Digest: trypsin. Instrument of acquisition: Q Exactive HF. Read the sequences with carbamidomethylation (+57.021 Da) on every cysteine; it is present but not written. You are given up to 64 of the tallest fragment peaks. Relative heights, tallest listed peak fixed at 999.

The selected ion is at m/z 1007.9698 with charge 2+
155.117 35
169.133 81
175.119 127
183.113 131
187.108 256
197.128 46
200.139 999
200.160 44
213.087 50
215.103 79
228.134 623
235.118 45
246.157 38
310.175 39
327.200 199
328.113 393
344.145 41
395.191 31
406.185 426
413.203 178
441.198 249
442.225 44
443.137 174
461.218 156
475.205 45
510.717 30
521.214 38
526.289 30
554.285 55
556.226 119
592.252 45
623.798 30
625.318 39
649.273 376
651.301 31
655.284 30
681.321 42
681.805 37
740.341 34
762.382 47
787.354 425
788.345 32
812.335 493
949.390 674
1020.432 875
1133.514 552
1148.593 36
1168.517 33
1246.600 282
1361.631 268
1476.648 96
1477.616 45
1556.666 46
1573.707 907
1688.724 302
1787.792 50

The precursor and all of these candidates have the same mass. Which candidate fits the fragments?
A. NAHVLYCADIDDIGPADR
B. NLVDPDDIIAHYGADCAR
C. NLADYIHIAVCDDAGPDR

NLVDPDDIIAHYGADCAR, choice B. Matched b and y fragment ions: 1 for A, 23 for B and 3 for C.

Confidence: high, 99%
Peak assignments: 175.119: y1+ | 246.157: y2+ | 406.185: y3+ | 521.214: y4+ | 592.252: y5+ | 649.273: y6+ | 812.335: y7+ | 949.390: y8+ | 1020.432: y9+ | 510.717: y9++ | 1133.514: y10+ | 1246.600: y11+ | 623.798: y11++ | 1361.631: y12+ | 681.321: y12++ | 1476.648: y13+ | 1573.707: y14+ | 787.354: y14++ | 1688.724: y15+ | 1787.792: y16+ | 228.134: b2+ | 327.200: b3+ | 442.225: b4+ | 1556.666: y14-NH3+ | 310.175: b3-NH3+ | 200.139: a2+ | 187.108: internal VD-CO | 213.087: internal DP | 215.103: internal VD | 328.113: internal DPD | 344.145: internal DDI | 441.198: internal PDDI | 443.137: internal DPDD | 554.285: internal PDDII | 625.318: internal PDDIIA